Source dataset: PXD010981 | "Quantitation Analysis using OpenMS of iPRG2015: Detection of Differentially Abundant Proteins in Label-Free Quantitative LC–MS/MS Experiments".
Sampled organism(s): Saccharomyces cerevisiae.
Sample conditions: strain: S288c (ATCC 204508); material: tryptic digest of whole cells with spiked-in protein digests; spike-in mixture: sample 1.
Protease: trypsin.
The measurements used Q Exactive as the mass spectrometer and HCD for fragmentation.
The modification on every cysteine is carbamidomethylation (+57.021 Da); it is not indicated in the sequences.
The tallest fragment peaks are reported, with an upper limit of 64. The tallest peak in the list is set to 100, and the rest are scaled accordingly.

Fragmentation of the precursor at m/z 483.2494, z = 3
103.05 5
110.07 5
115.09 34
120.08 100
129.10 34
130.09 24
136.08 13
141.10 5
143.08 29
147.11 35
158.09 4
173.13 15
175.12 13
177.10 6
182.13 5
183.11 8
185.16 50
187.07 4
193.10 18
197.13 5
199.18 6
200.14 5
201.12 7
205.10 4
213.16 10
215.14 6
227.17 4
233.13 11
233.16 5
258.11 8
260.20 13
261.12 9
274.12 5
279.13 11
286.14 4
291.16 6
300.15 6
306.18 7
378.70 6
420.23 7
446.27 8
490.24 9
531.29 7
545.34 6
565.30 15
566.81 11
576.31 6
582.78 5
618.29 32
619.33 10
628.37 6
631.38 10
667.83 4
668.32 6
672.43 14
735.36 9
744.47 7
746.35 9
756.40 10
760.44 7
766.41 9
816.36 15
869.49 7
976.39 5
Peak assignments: 147.11 [y1 +K], 260.20 [y2 +L], 420.23 [y3 +C], 746.35 [y6 +PND], 582.78 [y9^2+ +FRD], 618.29 [y10^2+ +A], 667.83 [y11^2+ +V], 213.16 [b2 +LV], 129.10 [y1-H2O], 130.09 [y1-NH3], 185.16 [a2], 490.24 [int AFRD], 120.08 [immonium F], 668.32 [y11^2+ isotope]
Proposed sequence: LVAFRDPNDCLK [0.99]
Calculated mass: 1446.7289 Da | Intensity explained: 43% | Cleavages seen: 7 of 11 | Protein match: Antiviral helicase SKI2 (SKI2, P35207) | Organism: Saccharomyces cerevisiae | Observed mass: 1446.726 Da